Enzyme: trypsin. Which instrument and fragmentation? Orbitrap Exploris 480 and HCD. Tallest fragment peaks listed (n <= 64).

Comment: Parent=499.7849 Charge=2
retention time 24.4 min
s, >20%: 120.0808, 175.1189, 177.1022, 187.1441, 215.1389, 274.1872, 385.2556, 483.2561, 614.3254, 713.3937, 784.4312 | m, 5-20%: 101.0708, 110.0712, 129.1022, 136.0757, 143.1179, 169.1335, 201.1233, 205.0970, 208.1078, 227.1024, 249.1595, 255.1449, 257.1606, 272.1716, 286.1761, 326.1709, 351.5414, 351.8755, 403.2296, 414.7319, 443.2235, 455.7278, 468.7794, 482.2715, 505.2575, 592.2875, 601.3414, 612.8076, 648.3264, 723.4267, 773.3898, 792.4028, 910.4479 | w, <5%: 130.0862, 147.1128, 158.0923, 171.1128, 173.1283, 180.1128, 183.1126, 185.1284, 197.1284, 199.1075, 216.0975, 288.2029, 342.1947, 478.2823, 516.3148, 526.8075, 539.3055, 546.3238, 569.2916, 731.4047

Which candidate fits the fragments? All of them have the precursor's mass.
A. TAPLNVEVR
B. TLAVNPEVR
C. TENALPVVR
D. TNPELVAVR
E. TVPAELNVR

Selected: B, TLAVNPEVR.

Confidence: near certain
Fragment assignments: 143.1179: AV-CO internal | 158.0923: y_1-NH3 | 171.1128: AV internal | 175.1189: y_1 | 185.1284: LA internal | 187.1441: a_2 | 197.1284: b_2-H2O | 199.1075: PE-CO internal | 215.1389: b_2 | 227.1024: PE internal | 257.1606: y_2-NH3 | 274.1872: y_2 | 286.1761: b_3 | 326.1709: PEV internal | 403.2296: y_3 | 482.2715: y_4-H2O | 483.2561: y_4-NH3 | 614.3254: y_5 | 713.3937: y_6 | 784.4312: y_7